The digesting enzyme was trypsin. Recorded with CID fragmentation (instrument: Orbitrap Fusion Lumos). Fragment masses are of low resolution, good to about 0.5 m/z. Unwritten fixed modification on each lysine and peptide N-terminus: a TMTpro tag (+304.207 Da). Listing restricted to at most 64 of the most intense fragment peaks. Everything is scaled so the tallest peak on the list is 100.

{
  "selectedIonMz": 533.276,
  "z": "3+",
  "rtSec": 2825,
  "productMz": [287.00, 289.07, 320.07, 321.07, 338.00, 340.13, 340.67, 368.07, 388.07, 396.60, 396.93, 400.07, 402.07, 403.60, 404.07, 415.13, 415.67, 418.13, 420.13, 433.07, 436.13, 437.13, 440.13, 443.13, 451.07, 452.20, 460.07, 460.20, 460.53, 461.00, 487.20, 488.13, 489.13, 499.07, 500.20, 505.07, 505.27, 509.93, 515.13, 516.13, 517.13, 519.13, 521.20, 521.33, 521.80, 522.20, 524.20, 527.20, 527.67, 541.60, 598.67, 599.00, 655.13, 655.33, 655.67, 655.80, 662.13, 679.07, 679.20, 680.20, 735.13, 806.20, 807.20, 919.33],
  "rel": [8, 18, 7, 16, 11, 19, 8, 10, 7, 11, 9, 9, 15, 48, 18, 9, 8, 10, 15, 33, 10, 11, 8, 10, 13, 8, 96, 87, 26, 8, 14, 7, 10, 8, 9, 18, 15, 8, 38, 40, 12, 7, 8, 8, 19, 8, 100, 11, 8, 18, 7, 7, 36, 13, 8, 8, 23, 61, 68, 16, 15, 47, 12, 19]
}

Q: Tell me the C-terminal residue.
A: R, arginine.

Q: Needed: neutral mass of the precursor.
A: Subtract 1.00728 from the m/z and multiply the result by 3: 1596.806 Da.

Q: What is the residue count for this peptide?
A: A total of 11 residues.

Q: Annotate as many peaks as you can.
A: {"289.07": "y2", "340.13": "y5 2+", "396.60": "y6 2+", "402.07": "y3", "403.60": "b5 2+", "420.13": "b1", "460.07": "b6 2+", "516.13": "y4", "517.13": "y4 iso1", "527.20": "precursor-H2O 3+", "541.60": "b7 2+", "598.67": "b8 2+", "655.13": "b9 2+", "679.20": "y5", "680.20": "y5 iso1", "735.13": "b4", "806.20": "b5", "807.20": "b5 iso1", "919.33": "b6"}

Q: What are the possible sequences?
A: DAEDALYNLNR
Confidence: 0.99
Other contenders: -

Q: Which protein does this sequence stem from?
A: Serine/arginine-rich splicing factor 12 (SRSF12, Q8WXF0), residues 63 to 73.

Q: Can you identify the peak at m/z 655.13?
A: The identity of the m/z 655.13 peak is b9 2+: the first 9 residues (DAEDALYNL), charge 2+.